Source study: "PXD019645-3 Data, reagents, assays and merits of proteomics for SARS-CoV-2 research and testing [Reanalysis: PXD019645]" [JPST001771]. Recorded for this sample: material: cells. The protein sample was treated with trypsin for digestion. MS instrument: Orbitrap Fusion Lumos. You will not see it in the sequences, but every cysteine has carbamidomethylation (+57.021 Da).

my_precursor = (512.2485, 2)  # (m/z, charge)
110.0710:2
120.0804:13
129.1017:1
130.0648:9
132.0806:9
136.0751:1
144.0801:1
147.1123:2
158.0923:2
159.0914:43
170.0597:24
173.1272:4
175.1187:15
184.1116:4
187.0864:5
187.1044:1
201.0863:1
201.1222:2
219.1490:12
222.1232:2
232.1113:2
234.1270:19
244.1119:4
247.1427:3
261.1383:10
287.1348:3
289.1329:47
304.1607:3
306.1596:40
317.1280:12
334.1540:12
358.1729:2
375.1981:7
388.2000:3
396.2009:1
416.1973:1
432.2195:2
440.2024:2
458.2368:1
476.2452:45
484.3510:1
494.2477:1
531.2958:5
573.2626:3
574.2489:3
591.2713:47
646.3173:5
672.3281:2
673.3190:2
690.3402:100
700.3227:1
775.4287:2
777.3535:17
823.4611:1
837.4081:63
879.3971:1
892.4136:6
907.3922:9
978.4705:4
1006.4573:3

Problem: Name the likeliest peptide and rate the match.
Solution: WFVDTAER
Certainty: 0.99

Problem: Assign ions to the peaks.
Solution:
| m/z | ion |
|---|---|
| 690.3402 | y6 |
| 837.4081 | y7 |
| 591.2713 | y5 |
| 476.2452 | y4 |
| 159.0914 | imm. W |
| 306.1596 | a2 |
| 175.1187 | y1 |
| 120.0804 | imm. F |
| 334.1540 | b2 |
| 219.1490 | internal FV-28 |
| 375.1981 | y3 |
| 287.1348 | y2-17 |
| 573.2626 | y5-18 |
| 247.1427 | internal FV |
| 304.1607 | y2 |
| 574.2489 | y5-17 |
| 672.3281 | y6-18 |
| 358.1729 | y3-17 |
| 673.3190 | y6-17 |
| 158.0923 | y1-17 |
| 201.0863 | internal AE |
| 458.2368 | y4-18 |

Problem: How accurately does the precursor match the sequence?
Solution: Using the theoretical m/z of 512.2483, one obtains an error of +0.3 ppm.

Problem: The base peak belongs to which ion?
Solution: The m/z 690.3402 peak is y6, meaning the last 6 residues (VDTAER), charge 1+.

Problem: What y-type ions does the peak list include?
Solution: y1, y2, y3, y4, y5, y6 and y7.

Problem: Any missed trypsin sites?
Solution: No.